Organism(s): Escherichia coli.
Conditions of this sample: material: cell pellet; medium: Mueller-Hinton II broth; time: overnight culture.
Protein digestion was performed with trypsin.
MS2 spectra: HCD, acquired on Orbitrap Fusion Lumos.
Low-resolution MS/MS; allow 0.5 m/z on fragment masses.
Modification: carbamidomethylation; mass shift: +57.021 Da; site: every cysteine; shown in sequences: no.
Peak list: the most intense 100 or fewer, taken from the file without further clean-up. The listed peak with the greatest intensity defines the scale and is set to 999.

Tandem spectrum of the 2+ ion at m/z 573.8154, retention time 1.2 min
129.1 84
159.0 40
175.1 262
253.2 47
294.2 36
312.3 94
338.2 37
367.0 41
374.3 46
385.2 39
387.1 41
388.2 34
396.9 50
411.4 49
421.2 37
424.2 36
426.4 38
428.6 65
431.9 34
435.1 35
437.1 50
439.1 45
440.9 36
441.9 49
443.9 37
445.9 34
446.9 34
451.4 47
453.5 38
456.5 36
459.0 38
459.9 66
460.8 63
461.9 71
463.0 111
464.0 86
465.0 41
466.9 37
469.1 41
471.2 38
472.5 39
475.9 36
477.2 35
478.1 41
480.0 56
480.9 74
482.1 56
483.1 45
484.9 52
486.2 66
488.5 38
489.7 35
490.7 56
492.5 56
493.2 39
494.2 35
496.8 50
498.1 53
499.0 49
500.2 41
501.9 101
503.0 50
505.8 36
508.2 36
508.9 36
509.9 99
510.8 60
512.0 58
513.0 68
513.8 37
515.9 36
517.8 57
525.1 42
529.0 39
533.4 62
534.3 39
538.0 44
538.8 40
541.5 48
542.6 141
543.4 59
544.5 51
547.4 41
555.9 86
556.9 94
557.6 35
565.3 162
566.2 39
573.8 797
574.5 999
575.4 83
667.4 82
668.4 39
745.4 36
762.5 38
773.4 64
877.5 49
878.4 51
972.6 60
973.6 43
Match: LRDTSAEAKR 0.98
Mods: none
Formula: C46H83N17O17
Calculated mass: 1145.6153 Da
Precursor mass error: +0.8 ppm
Backbone bonds with an ion: 5 of 9
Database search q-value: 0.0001
Neutral mass: 1145.616 Da
Stretches of unproven order: L1-R2, S5-E7, A8-K9
Peak annotations:
175.1  y(1)
253.2  b(2)-NH3
374.3  y(3)
385.2  b(3)
486.2  b(4)
762.5  y(7)
773.4  b(7)
877.5  y(8)
972.6  b(9)
973.6  b(9) isotope